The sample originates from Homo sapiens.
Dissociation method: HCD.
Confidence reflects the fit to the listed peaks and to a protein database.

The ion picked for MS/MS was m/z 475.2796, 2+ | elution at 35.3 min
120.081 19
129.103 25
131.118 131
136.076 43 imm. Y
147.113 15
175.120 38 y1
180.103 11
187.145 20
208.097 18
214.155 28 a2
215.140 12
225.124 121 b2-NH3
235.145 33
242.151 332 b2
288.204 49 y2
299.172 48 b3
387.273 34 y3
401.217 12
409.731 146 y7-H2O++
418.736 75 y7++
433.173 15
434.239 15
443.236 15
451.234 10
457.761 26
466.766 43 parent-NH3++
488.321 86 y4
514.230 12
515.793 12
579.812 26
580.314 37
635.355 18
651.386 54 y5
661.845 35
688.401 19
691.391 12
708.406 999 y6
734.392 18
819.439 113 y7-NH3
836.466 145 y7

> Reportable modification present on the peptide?
None to report.

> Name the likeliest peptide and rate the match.
IQGYTVLR
Match probability: 0.99

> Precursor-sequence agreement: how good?
The mass error is +5.7 ppm, as the calculated m/z is 475.2769.

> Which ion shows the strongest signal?
The ion observed at m/z 708.406 is y6. It represents the last 6 residues (GYTVLR), charge 1+.

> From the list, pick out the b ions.
b2 and b3.